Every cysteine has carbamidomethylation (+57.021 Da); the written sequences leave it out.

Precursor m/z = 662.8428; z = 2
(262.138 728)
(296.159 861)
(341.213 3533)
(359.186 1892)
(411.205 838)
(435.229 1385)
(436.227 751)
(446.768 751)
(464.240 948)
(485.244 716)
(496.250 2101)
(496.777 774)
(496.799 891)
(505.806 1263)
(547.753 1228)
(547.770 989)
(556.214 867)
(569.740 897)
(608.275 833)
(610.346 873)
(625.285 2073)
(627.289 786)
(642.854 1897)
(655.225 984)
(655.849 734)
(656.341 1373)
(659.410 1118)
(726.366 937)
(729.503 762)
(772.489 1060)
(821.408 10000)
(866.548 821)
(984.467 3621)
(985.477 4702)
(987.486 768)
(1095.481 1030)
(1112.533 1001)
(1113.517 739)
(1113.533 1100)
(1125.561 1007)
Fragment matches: y2 at 262.138; y3 at 359.186; y4 at 496.250; y5 at 625.285; y7 at 821.408; y7^2 at 411.205; y8 at 984.467; y9 at 1112.533; b3 at 341.213; y5-NH3 at 608.275; y9-NH3 at 1095.481; y9-H2O^2 at 547.770; y9 13C at 1113.533
Likeliest peptide: LVQYPVEHPDK
Assignment confidence: 99%
Mods: none
Chemical formula: C61H93N15O18
Calculated monoisotopic mass: 1323.6823 Da
Measured neutral mass: 1323.671 Da

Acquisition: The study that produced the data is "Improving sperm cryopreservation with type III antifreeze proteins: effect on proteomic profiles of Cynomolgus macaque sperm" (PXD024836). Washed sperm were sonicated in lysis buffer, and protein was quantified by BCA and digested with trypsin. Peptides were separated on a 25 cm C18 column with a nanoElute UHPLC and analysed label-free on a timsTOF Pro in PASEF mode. The sample: organism: Macaca fascicularis; material: sperm. Cleaved with trypsin. Run on timsTOF Pro.